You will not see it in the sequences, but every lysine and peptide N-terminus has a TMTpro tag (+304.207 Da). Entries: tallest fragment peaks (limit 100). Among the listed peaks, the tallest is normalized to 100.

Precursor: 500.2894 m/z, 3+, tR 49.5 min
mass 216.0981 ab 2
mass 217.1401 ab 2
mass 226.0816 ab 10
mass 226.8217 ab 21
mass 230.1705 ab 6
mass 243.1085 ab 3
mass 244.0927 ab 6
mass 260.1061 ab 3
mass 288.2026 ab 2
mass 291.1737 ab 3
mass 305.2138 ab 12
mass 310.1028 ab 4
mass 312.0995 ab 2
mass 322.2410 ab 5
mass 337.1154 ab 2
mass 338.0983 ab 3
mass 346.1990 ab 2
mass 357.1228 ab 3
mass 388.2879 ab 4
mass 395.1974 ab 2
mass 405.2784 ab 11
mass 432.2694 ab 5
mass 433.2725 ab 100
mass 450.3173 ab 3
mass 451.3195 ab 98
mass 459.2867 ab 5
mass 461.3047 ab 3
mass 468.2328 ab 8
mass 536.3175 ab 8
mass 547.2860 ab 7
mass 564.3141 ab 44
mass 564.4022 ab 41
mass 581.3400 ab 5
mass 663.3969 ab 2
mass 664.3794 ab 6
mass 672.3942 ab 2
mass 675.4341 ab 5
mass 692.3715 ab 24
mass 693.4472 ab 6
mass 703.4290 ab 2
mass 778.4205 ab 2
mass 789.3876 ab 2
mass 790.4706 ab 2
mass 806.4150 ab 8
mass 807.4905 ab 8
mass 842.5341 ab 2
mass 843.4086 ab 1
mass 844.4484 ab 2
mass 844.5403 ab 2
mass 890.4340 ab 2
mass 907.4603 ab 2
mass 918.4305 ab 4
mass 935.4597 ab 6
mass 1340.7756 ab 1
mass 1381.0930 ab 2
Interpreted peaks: 451.32: y1 +K; 564.40: y2 +L; 693.45: y3 +E; 807.49: y4 +N; 433.27: b1 +Q; 564.31: b2 +M; 692.37: b3 +Q; 806.42: b4 +N; 935.46: b5 +E; 675.43: y3-H2O; 790.47: y4-NH3; 547.29: b2-NH3; 789.39: b4-NH3; 918.43: b5-NH3; 405.28: a1; 536.32: a2; 664.38: a3; 778.42: a4; 907.46: a5; 216.10: int(NE-CO); 226.08: int(NE-H2O); 243.11: int(QN); 244.09: int(NE); 260.11: int(MQ); 305.21: cleaved tag
Ranked matches:
#1 QMQNELK, very strong, 99%
Modified residues: only the fixed ones
Monoisotopic mass: 1497.8470 Da
Precursor mass error: -0.4 ppm

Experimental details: The sample was digested using trypsin. Tandem mass spectra were obtained on Orbitrap Fusion Lumos.